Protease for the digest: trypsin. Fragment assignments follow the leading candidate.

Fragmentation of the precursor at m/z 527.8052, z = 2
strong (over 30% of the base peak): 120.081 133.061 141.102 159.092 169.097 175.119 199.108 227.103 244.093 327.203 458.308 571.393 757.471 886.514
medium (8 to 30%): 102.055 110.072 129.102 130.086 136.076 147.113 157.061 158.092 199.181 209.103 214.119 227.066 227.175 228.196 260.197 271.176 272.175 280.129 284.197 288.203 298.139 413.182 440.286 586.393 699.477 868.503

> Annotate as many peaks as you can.
757.47 [y6]; 458.31 [y4]; 886.51 [y7]; 571.39 [y5]; 141.10 [a2]; 227.10 [PE internal]; 199.11 [PE-28 internal]; 175.12 [y1]; 169.10 [b2]; 159.09 [immonium W]; 298.14 [b3]; 271.18 [y2-17]; 102.06 [immonium E]; 413.18 [PEW internal]; 284.20 [LGL internal]; 288.20 [y2]; 227.18 [LI internal]; 868.50 [y7-18]; 158.09 [y1-17]; 199.18 [LI-28 internal]; 280.13 [b3-18]

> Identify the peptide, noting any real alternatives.
APEWLGLIR
Est. probability: 99%

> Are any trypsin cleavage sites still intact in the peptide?
No missed cleavages.

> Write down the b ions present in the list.
b2 and b3.

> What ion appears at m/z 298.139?
mz=298.139; ion=b3; description=the first 3 residues (APE), charge 1+